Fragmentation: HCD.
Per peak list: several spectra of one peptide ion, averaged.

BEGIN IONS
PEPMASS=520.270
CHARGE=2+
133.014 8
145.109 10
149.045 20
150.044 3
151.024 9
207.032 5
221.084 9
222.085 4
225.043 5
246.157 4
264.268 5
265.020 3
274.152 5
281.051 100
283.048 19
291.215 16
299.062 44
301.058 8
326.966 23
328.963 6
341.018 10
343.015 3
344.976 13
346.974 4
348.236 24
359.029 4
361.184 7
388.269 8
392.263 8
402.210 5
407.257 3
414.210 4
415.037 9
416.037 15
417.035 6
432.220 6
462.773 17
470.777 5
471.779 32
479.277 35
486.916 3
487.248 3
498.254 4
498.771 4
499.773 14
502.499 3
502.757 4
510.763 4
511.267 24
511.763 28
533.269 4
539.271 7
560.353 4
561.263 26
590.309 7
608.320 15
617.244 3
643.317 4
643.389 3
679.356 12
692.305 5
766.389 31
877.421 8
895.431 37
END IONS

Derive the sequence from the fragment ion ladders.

The 2+ precursor ion, m/z 520.270, has neutral mass 1038.525 Da.

The y series goes from the C-terminus, and its starting value is water plus a proton (19.018):
y1 291.215: +272.197 = K(+144.10)
y2 348.236: +57.021 = G
y3 479.277: +131.041 = M
y4 608.320: +129.043 = E
y5 679.356: +71.036 = A
y6 766.389: +87.033 = S
MH+ exceeds the last y ion by 273.14, corresponding to E with the terminal +144.10

b series, N-terminal residue first, counted from a proton (1.007):
b1 274.152: +273.145 = E with the terminal +144.10
b2 361.184: +87.032 = S
b3 432.220: +71.036 = A
b4 561.263: +129.043 = E
b5 692.305: +131.042 = M
How far from the last b ion to MH+ minus water? 329.22 = a gap consistent with G + K(+144.10)

The peptide matched here is (itraq4)-ESAEMGK(itraq4); its mass is calculated as 1038.526 Da.

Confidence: confident, 99%
Fragment assignments: 291.215 y1; 348.236 y2; 479.277 y3; 608.320 y4; 679.356 y5; 766.389 y6; 274.152 b1; 361.184 b2; 432.220 b3; 561.263 b4; 692.305 b5; 590.309 y4-H2O; 414.210 b3-H2O; 246.157 a1; 533.269 a4; 511.267 prec-H2O²⁺; 145.109 intact tag; 511.763 prec-H2O²⁺ isotope